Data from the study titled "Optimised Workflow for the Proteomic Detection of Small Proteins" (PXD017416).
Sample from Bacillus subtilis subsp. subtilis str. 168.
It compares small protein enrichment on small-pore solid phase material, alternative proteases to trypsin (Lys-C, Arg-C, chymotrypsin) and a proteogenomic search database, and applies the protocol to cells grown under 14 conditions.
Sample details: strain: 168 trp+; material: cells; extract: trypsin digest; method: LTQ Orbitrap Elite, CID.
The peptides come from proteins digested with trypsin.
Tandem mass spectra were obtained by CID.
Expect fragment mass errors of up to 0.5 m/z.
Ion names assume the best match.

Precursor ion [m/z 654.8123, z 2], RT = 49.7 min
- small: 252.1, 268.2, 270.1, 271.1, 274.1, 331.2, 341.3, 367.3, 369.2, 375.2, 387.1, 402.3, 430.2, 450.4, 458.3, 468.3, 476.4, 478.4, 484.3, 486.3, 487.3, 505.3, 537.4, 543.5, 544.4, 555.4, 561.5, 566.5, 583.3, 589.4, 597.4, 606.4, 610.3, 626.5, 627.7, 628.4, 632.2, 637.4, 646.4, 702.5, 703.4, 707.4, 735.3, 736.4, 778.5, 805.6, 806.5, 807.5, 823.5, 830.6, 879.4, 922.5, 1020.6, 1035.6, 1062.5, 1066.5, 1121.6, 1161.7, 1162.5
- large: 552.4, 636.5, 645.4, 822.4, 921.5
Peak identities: 505.3 (y4); 606.4 (y5 +T); 707.4 (y6 +T); 778.5 (y7 +A); 879.4 (y8 +T); 1035.6 (y10 +GV); 274.1 (b2 +[Carbamidomethyl]-SE); 331.2 (b3 +G); 703.4 (b7); 589.4 (y5-17); 402.3 (a4); 645.4 (precursor-18^2)
Interpretation: [Carbamidomethyl]-SEGVTATTGWSR
Certainty: 60%
Could also be: SE[Carbamidomethyl]GVTATTGWSR, 5%; something unlisted, 35%
Too few site-determining ions to place the modification firmly.